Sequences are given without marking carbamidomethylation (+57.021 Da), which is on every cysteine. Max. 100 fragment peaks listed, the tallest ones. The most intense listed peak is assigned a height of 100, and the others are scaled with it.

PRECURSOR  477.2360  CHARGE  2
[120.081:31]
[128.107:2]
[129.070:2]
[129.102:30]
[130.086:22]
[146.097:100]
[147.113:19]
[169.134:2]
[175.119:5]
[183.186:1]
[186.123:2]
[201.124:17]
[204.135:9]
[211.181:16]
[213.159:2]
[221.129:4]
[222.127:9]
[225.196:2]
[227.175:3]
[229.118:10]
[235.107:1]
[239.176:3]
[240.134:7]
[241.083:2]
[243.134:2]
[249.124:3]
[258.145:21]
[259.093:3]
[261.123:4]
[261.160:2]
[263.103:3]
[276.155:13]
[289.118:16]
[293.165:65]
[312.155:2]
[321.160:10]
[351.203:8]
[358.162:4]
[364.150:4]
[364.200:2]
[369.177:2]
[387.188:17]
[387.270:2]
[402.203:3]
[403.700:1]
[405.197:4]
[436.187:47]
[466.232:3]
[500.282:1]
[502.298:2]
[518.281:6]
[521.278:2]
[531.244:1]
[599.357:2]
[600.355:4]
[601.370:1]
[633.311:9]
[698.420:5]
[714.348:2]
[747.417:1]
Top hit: [+26.0157]-FFDIEEK - very likely
PTMs: an acetaldehyde adduct on the N-terminus; Precursor error: +3.4 ppm; Explained intensity: 76%; Neutral mass: 952.457 Da
Peak labels:
m/z 146.097: a1
m/z 293.165: a2
m/z 436.187: b3
m/z 120.081: Imm-F
m/z 129.102: y1-H2O
m/z 130.086: y1-NH3
m/z 258.145: y2-H2O
m/z 147.113: y1
m/z 201.124: int DI-CO
m/z 387.188: y3-H2O
m/z 276.155: y2
m/z 321.160: b2
m/z 229.118: int DI
m/z 633.311: y5
m/z 518.281: y4
m/z 358.162: int DIE
m/z 405.197: y3
m/z 259.093: int EE
m/z 263.103: int FD
m/z 241.083: int EE-H2O
m/z 243.134: int IE
m/z 235.107: int FD-CO

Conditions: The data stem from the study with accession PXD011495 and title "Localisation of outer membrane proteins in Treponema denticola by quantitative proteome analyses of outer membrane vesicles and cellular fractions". Sample from Treponema denticola ATCC 35405. Experimental condition: strain: ATCC 35405. The sample was digested using trypsin. Mass spectrometer Q Exactive, fragmentation HCD.